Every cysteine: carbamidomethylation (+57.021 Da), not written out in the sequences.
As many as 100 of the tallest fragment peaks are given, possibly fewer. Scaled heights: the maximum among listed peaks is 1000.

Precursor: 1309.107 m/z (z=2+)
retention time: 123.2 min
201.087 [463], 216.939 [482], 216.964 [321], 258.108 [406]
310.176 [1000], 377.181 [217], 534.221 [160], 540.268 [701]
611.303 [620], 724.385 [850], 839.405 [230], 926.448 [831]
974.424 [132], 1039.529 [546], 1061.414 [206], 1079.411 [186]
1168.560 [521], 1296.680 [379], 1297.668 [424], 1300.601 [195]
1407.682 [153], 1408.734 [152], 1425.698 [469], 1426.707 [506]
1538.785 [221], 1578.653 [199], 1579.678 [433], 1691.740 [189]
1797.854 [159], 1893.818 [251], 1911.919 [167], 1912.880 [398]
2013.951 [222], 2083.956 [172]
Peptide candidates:
- AEGFEATDEEIEKEISDLATEYK (prob. 0.99)
Modified residues: none
Calculated mass: 2616.1967 Da
Share of listed intensity explained: 77%
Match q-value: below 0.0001
Source protein: Trigger factor (tig, Q8CWZ6)
Location: 370-392
Species: Streptococcus mutans
Peak annotations: 310.176 y(2), 724.385 y(6), 926.448 y(8), 540.268 y(4), 611.303 y(5), 1039.529 y(9), 1168.560 y(10), 1426.707 y(12) M+1, 1425.698 y(12), 201.087 b(2), 258.108 b(3), 1296.680 y(11), 1893.818 b(17), 839.405 y(7), 1538.785 y(13), 1061.414 b(10)-H2O, 1578.653 b(14), 1300.601 precursor-NH3^2+, 1691.740 b(15), 1079.411 b(10), 2083.956 y(18), 1911.919 y(16), 534.221 b(5), 1407.682 y(12)-H2O

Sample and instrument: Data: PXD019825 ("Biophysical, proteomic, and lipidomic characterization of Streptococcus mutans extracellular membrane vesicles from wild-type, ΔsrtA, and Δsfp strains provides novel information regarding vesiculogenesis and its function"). Species: Streptococcus mutans serotype C. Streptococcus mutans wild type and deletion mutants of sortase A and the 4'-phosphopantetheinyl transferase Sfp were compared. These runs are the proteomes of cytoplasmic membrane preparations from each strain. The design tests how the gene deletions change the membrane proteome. Sample details: material: cytoplasmic membrane; medium: Terleckyj defined medium; genotype: srtA deletion. Digestion of the proteins employed trypsin. MS instrument: Q Exactive HF.